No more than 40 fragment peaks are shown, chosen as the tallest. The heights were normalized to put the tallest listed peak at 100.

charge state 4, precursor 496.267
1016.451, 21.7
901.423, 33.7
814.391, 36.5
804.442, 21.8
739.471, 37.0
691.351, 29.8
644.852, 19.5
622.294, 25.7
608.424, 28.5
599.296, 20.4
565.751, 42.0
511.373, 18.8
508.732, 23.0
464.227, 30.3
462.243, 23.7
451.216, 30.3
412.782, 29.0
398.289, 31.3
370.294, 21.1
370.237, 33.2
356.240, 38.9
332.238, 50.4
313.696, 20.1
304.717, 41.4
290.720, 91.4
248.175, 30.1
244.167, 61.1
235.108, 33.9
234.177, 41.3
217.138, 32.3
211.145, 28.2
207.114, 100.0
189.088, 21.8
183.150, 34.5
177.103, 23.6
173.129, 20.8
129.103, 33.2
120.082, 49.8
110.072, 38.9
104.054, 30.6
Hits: {"RKIPLMLNDSGSAHSMPK": 0.99}
Mods: none | Elemental formula: C84H144N26O25S2 | Theoretical neutral mass: 1981.0237 Da | Bond coverage: 11 of 17 | Source protein: Heat shock factor protein 1 (HSF1, Q00613) | Protein positions: 207-224 | Organism: Homo sapiens | Measured neutral mass: 1981.039 Da | Residues whose order the peaks leave open: R1-I3, G11-A13, S15-M16, P17-K18
Interpreted peaks: 104.054 imm(M); 110.072 imm(H); 129.103 y1-H2O; 183.150 internal IP-CO; 211.145 internal IP; 244.167 y2; 248.175 b4²⁺; 304.717 b5²⁺; 370.237 b6²⁺; 370.294 a3; 398.289 b3; 451.216 y9²⁺; 462.243 y4; 508.732 y10²⁺; 565.751 y11²⁺; 599.296 y5; 608.424 b5; 622.294 y12²⁺; 739.471 b6; 814.391 y8; 901.423 y9; 1016.451 y10

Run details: The sample was obtained from Homo sapiens. Sample details: extract: whole proteome; method: triplex SILAC (light/medium/heavy), basic reversed-phase fractionation, Q Exactive; silac mix: light DMSO, medium lenalidomide 1 uM, heavy lenalidomide 10 uM; fraction: 14. Protease: trypsin. The fragmentation method was HCD.